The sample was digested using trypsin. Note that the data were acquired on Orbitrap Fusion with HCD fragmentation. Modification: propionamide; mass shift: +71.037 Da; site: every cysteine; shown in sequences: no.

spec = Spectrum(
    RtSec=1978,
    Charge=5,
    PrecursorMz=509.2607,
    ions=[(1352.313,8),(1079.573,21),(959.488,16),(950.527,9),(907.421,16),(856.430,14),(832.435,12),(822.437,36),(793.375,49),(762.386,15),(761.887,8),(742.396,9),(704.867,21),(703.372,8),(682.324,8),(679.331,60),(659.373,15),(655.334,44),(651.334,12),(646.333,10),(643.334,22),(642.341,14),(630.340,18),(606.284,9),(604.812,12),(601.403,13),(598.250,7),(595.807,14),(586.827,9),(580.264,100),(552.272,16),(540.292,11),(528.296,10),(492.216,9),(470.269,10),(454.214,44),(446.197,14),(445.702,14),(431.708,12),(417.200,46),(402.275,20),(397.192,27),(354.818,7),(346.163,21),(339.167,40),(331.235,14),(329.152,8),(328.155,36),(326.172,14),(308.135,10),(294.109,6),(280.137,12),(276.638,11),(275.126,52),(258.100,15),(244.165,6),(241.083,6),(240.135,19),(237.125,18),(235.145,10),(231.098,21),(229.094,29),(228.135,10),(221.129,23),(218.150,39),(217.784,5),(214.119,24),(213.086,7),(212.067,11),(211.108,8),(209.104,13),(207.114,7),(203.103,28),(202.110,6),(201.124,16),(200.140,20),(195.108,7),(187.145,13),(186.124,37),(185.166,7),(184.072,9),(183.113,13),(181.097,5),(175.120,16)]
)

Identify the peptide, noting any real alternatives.
HHAAYVNNLNVTEEKYQEALAK [99%]

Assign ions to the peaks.
mz,ion
186.124,internal-VN-28
200.140,y2-18
201.124,y2-17
203.103,internal-TE-28
209.104,b4^2+
213.086,internal-TE-18
214.119,internal-VN
218.150,y2
228.135,internal-NL
229.094,internal-NN
231.098,internal-TE
275.126,b2
328.155,b3-18
331.235,y3
346.163,b3
397.192,b7^2+
402.275,y4
417.200,b4
445.702,b8-17^2+
454.214,b8^2+
540.292,y9^2+
552.272,a5
580.264,b5
595.807,y10-18^2+
604.812,y10^2+
642.341,y6-17
646.333,y11-18^2+
651.334,a6
655.334,y11^2+
659.373,y6
679.331,b6
704.867,y12^2+
761.887,y13^2+
762.386,y13^2+ isotope
793.375,b7
822.437,y7
907.421,b8
950.527,y8
1079.573,y9

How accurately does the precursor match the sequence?
m/z calculated: 509.2595. Resulting error: +2.3 ppm.